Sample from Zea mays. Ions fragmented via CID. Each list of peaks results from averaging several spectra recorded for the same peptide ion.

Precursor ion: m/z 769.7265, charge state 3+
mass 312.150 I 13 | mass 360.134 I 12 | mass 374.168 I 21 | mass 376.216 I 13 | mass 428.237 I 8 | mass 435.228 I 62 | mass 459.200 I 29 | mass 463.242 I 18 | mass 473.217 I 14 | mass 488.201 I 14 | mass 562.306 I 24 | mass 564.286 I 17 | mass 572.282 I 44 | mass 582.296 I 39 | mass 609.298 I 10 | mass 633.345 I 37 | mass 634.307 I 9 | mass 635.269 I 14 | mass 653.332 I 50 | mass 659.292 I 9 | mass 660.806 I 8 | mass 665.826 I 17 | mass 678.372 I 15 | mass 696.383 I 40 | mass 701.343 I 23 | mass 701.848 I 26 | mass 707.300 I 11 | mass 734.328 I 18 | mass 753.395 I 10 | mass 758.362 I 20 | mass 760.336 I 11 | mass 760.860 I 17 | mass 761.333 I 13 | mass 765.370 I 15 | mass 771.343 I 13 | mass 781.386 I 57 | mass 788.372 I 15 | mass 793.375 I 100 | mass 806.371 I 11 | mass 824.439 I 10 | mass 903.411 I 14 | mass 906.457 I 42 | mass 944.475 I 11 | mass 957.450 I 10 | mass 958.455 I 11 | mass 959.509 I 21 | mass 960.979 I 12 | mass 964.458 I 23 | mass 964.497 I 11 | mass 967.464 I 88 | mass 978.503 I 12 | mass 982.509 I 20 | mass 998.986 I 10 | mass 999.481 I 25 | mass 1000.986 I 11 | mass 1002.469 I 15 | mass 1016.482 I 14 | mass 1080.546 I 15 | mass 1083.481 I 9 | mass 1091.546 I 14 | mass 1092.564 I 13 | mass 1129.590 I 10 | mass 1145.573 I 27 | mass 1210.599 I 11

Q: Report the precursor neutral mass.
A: The calculation (m/z − 1.00728) × 3 returns 2306.158 Da.

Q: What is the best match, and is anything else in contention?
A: IGDTPLVGAGTYANALC[Carbamidomethyl]AVSATGK (prob. 0.99)

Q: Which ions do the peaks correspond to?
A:
376.216 y4
459.200 internal-NALC[Carbamidomethyl]
463.242 y5
562.306 y6
633.345 y7
678.372 b7-H2O
696.383 b7
753.395 b8
793.375 y8
806.371 y17²⁺
824.439 b9
906.457 y9
960.979 y20²⁺
964.497 b11-H2O
982.509 b11
1091.546 y11
1092.564 y11 iso1
1145.573 b12

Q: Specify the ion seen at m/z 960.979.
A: The annotation at m/z 960.979 is y20²⁺, which stands for the last 20 residues (PLVGAGTYANALCAVSATGK), charge 2+.

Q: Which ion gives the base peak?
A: The peak at m/z 793.375 comes from y8, that is, the last 8 residues (CAVSATGK), charge 1+.